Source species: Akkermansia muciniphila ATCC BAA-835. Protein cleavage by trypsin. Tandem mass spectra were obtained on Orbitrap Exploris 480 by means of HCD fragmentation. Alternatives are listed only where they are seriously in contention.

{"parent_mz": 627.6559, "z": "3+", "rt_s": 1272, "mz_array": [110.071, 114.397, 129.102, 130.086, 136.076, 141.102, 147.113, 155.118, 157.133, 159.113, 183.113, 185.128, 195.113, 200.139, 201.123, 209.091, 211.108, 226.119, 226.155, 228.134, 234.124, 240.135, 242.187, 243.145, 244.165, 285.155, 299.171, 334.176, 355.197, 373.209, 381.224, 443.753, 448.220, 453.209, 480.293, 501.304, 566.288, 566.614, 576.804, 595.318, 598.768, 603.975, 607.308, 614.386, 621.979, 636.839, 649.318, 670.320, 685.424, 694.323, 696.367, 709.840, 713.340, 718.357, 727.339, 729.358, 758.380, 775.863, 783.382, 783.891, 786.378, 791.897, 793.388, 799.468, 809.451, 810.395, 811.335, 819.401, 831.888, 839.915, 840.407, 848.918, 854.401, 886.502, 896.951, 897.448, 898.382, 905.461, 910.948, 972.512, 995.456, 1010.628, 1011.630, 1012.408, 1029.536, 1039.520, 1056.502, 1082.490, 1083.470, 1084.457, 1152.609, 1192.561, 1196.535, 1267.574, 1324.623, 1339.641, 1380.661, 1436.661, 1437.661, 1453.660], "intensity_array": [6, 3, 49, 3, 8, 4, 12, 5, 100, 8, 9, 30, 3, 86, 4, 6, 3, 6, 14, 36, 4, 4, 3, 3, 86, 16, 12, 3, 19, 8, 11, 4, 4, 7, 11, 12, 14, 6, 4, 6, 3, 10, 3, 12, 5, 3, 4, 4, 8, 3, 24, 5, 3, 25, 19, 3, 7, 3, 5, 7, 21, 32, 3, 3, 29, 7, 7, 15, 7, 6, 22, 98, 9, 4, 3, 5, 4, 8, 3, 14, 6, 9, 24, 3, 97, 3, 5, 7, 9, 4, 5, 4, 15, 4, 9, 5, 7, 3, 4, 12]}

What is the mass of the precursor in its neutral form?
From (m/z − 1.00728) × 3 we get 1879.946 Da.

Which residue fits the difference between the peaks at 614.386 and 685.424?
The gap is 71.038, which matches alanine (A), residue mass 71.037.

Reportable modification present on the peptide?
None to report.

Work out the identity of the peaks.
- y1 +K, 147.113
- y2 +P, 244.165
- y3 +E, 373.209
- y4 +K, 501.304
- y5 +L, 614.386
- y6 +A, 685.424
- y7 +N, 799.468
- y8 +S, 886.502
- y8 2+, 443.753
- y12 2+, 718.357
- y13 2+ +F, 791.897
- y14 2+ +N, 848.918
- y15 2+ +L, 905.461
- y15 3+, 603.975
- b2 +AL, 185.128
- b3 +N, 299.171
- b8, 995.456
- b9 +S, 1082.490
- b10 +N, 1196.535
- b10 2+, 598.768
- b11 +A, 1267.574
- b12 +L, 1380.661
- b14 2+ +KE, 819.401
- y1-H2O, 129.102
- y1-NH3, 130.086
- y2-H2O, 226.155
- y3-H2O, 355.197
- y13-NH3 2+, 783.382
- y14-H2O 2+, 839.915
- y14-NH3 2+, 840.407
- y15-NH3 2+, 896.951
- b14-H2O 2+, 810.395
- a2, 157.133
- parent-NH3 3+, 621.979
- int(LN-CO), 200.139
- int(LN), 228.134
- int(LK), 242.187
- immonium Y, 136.076
- y15-NH3 2+ M+1, 897.448

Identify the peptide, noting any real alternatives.
ALNFYRDDSNALKEPK (very strong)